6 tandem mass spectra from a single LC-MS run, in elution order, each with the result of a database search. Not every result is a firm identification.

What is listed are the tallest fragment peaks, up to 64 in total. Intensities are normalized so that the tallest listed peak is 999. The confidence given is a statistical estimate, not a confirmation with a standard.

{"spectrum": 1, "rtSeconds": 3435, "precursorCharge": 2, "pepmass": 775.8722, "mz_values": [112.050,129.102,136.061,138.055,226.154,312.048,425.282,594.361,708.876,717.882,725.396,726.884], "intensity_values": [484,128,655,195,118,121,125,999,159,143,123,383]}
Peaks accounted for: 594.361 = y6, 226.154 = b2, 425.282 = b4, 129.102 = y1-H2O, 726.884 = p-H3PO4++
Possible peptides:
1. KPAKS(ph)PTS(ph)PPPVGK, 55%

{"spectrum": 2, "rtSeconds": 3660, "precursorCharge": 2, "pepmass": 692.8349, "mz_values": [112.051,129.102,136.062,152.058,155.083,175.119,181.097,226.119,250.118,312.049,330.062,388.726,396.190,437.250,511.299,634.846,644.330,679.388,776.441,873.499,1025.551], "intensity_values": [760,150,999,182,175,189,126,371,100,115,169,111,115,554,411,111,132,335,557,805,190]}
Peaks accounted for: 175.119 = y1, 511.299 = y5, 679.388 = y7, 776.441 = y8, 388.726 = y8++, 873.499 = y9, 437.250 = y9++, 155.083 = b2-H3PO4, 226.119 = b3-H3PO4
Possible peptides:
1. AT(ph)ASTPPPAPPAAR, 50%
2. ATAST(ph)PPPAPPAAR, 30%
3. ATAS(ph)TPPPAPPAAR, 15%
The doubt is over which residue is modified.

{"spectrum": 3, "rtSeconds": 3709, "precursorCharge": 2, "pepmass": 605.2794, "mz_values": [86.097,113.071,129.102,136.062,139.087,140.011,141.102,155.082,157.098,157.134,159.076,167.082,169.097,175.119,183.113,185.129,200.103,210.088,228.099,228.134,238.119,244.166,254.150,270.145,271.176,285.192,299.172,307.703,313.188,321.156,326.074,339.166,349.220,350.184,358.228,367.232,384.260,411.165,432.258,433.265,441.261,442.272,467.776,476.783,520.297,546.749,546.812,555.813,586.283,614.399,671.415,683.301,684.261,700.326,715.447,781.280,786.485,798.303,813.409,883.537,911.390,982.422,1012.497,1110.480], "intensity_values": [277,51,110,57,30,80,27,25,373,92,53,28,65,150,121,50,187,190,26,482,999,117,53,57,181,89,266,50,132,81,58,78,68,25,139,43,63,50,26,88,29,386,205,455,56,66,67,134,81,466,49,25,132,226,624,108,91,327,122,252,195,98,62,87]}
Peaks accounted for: 244.166 = y2, 411.165 = y3, 684.261 = y6, 798.303 = y7, 911.390 = y8, 982.422 = y9, 1110.480 = y11, 157.098 = b2, 228.134 = b3, 299.172 = b4, 313.188 = y3-H3PO4, 586.283 = y6-H3PO4, 700.326 = y7-H3PO4, 781.280 = y7-NH3, 813.409 = y8-H3PO4, 1012.497 = y11-H3PO4, 139.087 = b2-H2O, 129.102 = a2, 271.176 = a4, 200.103 = int GAA, 86.097 = immonium L/I
Possible peptides:
1. VGAAINGTDS(ph)PK, 99%

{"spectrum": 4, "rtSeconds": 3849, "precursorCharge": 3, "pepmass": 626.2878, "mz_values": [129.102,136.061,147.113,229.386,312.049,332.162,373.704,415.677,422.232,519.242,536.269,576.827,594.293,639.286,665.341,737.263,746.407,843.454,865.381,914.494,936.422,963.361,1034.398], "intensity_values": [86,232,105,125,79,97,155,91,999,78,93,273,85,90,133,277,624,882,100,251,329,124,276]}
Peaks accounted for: 147.113 = y1, 536.269 = y5, 746.407 = y7, 373.704 = y7++, 843.454 = y8, 422.232 = y8++, 914.494 = y9, 737.263 = b6, 963.361 = b8, 1034.398 = b9, 129.102 = y1-H2O, 519.242 = y5-NH3, 639.286 = b6-H3PO4, 865.381 = b8-H3PO4, 936.422 = b9-H3PO4, 665.341 = int PRNPEA
Possible peptides:
1. DSS(ph)PRNPEAPPIQSSSK, 70%
2. DS(ph)SPRNPEAPPIQSSSK, 20%
The doubt is over which residue is modified.

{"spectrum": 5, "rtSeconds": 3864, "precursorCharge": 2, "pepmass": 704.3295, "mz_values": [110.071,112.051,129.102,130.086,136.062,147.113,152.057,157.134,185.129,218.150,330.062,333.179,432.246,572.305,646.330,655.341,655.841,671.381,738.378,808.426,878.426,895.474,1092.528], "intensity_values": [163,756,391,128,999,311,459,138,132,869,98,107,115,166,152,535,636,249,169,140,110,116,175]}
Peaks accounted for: 147.113 = y1, 218.150 = y2, 333.179 = y3, 432.246 = y4, 185.129 = b2, 738.378 = b7, 129.102 = y1-H2O, 130.086 = y1-NH3, 572.305 = y6-H3PO4, 808.426 = y8-H3PO4, 1092.528 = b11-H3PO4, 157.134 = a2, 655.341 = p-H3PO4++, 110.071 = immonium H, 655.841 = p-H3PO4++ isotope
Possible peptides:
1. LAETSHVAS(ph)VDAK, 99%

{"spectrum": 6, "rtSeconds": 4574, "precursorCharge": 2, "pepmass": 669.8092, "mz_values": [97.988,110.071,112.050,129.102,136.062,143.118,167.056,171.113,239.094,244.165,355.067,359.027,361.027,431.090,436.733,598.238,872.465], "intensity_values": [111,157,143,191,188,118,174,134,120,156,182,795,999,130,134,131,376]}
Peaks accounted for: 872.465 = y8, 436.733 = y8++, 171.113 = b2, 129.102 = y1-H2O, 143.118 = a2
Possible peptides:
1. AVS(ph)EPMIQAANK, 60%

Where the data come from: Sample species: Caenorhabditis elegans. Young adult worms sonicated in PTS buffer; biotinylated proteins enriched on streptavidin agarose; reduced, alkylated, trypsin digested, detergent removed, C18 desalted. Cleavage enzyme: trypsin. The peptide ions were fragmented by HCD; the mass spectrometer was Q Exactive HF.